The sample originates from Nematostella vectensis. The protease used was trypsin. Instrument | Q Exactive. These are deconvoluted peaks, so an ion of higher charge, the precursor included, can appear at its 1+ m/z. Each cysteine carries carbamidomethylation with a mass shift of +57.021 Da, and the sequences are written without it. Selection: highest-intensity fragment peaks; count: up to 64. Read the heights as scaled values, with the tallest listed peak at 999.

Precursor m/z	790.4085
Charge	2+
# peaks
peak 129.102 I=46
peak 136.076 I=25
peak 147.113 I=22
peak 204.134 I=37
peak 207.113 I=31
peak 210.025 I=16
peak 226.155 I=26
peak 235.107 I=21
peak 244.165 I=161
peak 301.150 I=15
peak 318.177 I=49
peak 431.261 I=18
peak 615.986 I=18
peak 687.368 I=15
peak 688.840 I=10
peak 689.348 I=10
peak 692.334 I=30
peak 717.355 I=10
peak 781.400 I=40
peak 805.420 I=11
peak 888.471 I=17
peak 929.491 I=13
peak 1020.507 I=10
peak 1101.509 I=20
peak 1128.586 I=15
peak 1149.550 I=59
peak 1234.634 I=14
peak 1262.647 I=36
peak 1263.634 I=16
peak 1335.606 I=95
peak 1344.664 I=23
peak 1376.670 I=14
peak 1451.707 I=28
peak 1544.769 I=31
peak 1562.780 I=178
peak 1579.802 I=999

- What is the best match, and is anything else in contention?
  KYREDITNELNGK 0.99

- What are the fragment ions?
  1579.802 = precursor, 1149.550 = b9, 318.177 = y3, 129.102 = y1-H2O, 781.400 = precursor-H2O++, 204.134 = y2, 1262.647 = b10, 692.334 = b5, 1451.707 = y12, 136.076 = Y immonium, 147.113 = y1, 431.261 = y4, 888.471 = y8, 301.150 = y3-NH3, 1234.634 = a10, 1376.670 = b11, 805.420 = b6, 717.355 = b12++, 689.348 = b11++ iso1, 688.840 = b11++, 1020.507 = b8

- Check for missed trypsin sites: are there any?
  Uncut after K1 and R3; total 2.